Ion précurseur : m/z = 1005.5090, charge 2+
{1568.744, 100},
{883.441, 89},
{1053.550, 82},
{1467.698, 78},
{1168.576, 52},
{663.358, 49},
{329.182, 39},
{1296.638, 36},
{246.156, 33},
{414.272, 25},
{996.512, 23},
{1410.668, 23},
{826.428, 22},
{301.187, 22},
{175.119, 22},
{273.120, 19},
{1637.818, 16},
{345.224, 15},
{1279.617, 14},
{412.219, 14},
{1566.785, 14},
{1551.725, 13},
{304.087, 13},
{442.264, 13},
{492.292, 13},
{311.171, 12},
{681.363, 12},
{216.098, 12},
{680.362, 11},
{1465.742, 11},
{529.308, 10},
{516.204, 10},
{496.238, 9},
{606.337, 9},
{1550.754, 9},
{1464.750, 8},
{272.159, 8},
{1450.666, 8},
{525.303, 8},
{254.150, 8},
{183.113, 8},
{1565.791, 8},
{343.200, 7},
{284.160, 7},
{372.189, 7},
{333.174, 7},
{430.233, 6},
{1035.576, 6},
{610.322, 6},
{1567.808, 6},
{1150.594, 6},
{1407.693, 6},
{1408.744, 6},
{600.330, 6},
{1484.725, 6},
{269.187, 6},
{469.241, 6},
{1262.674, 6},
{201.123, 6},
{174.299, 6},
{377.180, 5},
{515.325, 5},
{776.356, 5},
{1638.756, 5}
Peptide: LSAGITGNQDGLGYGNFVAR [confident]
Molecular formula: C87H136N26O29
Calculated mass: 2008.9967 Da
Precursor error: +3.4 ppm
Explained intensity: 78%
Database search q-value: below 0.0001
Neutral mass: 2009.003 Da
Identified fragments:
  175.119 y1
  183.113 b2-H2O
  201.123 b2
  216.098 internal-SAG
  246.156 y2
  254.150 b3-H2O
  272.159 b3
  273.120 internal-TGN
  301.187 a4
  311.171 b4-H2O
  329.182 b4
  343.200 internal-AGIT
  345.224 y3
  414.272 a5
  442.264 b5
  492.292 y4
  525.303 b6-H2O
  600.330 b7
  606.337 y5
  663.358 y6
  776.356 y15-NH3^2
  826.428 y7
  883.441 y8
  996.512 y9
  1053.550 y10
  1168.576 y11
  1279.617 y12-NH3
  1296.638 y12
  1410.668 y13
  1450.666 y14-NH3
  1467.698 y14
  1550.754 y15-H2O
  1551.725 y15-NH3
  1568.744 y15

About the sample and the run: The sample analysed here came from Maribacter sp. MAR_2009_72. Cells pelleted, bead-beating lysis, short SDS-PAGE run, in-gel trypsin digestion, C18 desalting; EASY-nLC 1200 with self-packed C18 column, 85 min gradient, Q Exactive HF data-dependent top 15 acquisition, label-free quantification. Recorded for this sample: strain: MAR_2009_72 (DSM 29384); material: cells; medium: HaHa_100V with 0.3 g/L casamino acids; treatment: galactose; dose: 2 g/L; time: harvest at OD600 0.25. Proteolytic enzyme: trypsin. MS/MS on Q Exactive HF, fragmentation by HCD.